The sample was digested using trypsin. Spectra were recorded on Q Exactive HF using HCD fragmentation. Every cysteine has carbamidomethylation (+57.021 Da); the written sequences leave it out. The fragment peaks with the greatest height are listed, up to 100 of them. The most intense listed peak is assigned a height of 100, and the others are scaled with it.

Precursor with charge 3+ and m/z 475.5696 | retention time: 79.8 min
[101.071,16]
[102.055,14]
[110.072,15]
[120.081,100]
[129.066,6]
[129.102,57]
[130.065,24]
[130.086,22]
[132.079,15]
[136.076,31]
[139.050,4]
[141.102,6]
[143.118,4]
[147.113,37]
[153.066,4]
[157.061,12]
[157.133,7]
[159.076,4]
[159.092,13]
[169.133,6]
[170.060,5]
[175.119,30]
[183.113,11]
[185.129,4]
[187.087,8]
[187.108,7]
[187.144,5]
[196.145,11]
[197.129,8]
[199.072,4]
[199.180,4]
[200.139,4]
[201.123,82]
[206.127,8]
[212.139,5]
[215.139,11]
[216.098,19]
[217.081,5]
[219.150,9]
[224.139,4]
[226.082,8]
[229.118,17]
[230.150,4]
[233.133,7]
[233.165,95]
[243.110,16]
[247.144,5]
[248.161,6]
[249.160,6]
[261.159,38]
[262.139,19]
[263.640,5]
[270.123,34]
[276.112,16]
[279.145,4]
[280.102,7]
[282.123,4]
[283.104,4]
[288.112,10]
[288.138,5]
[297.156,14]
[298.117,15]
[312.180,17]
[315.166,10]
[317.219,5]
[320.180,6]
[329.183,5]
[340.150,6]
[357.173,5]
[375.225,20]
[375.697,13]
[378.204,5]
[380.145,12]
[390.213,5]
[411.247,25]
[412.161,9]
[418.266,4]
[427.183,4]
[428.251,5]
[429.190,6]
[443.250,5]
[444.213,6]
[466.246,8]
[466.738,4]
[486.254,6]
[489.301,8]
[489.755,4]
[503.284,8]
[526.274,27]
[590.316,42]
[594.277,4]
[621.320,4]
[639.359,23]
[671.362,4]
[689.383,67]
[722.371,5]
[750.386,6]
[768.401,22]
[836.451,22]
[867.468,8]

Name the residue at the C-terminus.
It is arginine (R).

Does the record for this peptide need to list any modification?
No.

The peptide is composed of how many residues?
11 residues in total.

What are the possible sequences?
EWNQVELDVHR (confidence 99%)

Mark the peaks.
imm(Q) 101.071
a1 102.055
imm(H) 110.072
imm(W) 159.092
y1 175.119
y3^2 206.127
y4^2 263.640
a2 288.138
b2-H2O 298.117
y2 312.180
y5^2 320.180
y6-H2O^2 375.697
y3 411.247
b3-H2O 412.161
y8-NH3^2 489.755
y4 526.274
y5 639.359
y6-H2O 750.386
y6 768.401
y7 867.468